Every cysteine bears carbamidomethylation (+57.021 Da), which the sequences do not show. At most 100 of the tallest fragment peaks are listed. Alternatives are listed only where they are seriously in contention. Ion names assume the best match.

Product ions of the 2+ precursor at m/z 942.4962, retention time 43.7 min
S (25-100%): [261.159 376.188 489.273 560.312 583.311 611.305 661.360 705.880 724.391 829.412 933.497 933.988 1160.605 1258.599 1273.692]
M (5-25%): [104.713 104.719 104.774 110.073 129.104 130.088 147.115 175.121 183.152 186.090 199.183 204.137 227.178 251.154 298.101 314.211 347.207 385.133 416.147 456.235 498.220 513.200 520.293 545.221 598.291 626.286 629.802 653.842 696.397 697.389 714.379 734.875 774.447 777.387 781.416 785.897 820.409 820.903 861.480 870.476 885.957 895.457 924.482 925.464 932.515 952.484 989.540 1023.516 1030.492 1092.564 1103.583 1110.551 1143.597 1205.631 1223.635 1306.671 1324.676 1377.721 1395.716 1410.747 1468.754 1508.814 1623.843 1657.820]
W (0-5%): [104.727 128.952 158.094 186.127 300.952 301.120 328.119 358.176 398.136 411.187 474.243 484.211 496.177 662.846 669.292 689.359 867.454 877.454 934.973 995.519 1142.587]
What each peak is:
ion	m/z
imm(H)	110.07
y1-H2O	129.10
y1-NH3	130.09
y1	147.12
y2-H2O	186.13
a2	199.18
y2	204.14
b2	227.18
int HL	251.15
y3	261.16
int CH	298.10
b3	314.21
y4-H2O	358.18
y4	376.19
int SCH	385.13
int CHL	411.19
b4-H2O	456.24
b4	474.24
y5	489.27
int ISCH	498.22
y6	560.31
a5	583.31
b5	611.31
b13-H2O^2	653.84
y7	661.36
b13^2	662.85
b14-H2O^2	689.36
a6	696.40
y15^2	705.88
b6	724.39
y8	774.45
y16-NH3^2	777.39
b7	781.42
y16^2	785.90
y17-H2O^2	820.41
y17-NH3^2	820.90
y17^2	829.41
y9	861.48
b8-H2O	877.45
y18^2	885.96
b8	895.46
a9	924.48
y10	932.52
prec-H2O^2	933.50
prec-NH3^2	933.99
b9	952.48
y11	989.54
a10	995.52
b10	1023.52
y12	1103.58
b11	1110.55
y13-H2O	1142.59
y13	1160.61
b12-H2O	1205.63
b12	1223.64
y14	1273.69
b13-H2O	1306.67
b13	1324.68
b14-H2O	1377.72
b14	1395.72
y15	1410.75
b15	1508.81
b16	1623.84
y17	1657.82
Proposed peptide: LISCHLGNGASITAIDGGK
Match confidence: 99%
Mods: only the fixed ones
Monoisotopic mass: 1882.9571 Da
Precursor error: +11.0 ppm
Cleavages seen: 18 of 18
Species: Carnobacterium divergens
Residues the ladder does not order: none

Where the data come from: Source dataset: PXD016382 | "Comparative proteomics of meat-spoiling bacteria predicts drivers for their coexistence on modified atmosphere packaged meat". The proteins were cleaved with trypsin. Recorded with HCD fragmentation (instrument: Q Exactive HF-X).